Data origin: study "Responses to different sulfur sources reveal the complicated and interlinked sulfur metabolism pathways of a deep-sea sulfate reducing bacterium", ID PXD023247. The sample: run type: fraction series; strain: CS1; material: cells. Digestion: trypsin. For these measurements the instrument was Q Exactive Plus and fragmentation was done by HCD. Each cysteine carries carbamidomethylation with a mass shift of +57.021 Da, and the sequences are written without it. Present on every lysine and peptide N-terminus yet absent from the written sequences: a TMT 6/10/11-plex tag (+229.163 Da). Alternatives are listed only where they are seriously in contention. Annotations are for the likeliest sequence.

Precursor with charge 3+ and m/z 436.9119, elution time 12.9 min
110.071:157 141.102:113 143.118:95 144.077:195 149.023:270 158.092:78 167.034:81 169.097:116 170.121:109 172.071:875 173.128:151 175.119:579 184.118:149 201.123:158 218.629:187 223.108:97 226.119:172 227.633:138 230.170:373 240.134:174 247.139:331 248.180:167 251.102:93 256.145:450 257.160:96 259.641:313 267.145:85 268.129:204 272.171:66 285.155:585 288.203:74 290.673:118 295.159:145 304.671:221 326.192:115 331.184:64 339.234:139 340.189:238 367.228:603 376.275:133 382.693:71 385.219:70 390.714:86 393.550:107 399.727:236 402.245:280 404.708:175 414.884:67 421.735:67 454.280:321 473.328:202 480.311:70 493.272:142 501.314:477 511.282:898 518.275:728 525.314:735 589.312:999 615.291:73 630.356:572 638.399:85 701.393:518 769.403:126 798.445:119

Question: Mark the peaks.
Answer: 175.119 -> y1+, 288.203 -> y2+, 402.245 -> y3+, 501.314 -> y4+, 630.356 -> y5+, 701.393 -> y6+, 798.445 -> y7+, 399.727 -> y7++, 367.228 -> b1+, 184.118 -> b1++, 227.633 -> b2++, 511.282 -> b3+, 256.145 -> b3++, 304.671 -> b4++, 340.189 -> b5++, 404.708 -> b6++, 158.092 -> y1-NH3+, 385.219 -> y3-NH3+, 218.629 -> b2-H2O++, 493.272 -> b3-H2O+, 247.139 -> b3-H2O++, 331.184 -> b5-H2O++, 339.234 -> a1+, 141.102 -> internal-PA-CO, 169.097 -> internal-PA, 226.119 -> internal-GPA, 110.071 -> immonium H, 230.170 -> tag ion

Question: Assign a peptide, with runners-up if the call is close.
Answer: HSGPAEVNLR (prob. 0.99)

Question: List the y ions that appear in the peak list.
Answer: y1, y2, y3, y4, y5, y6 and y7.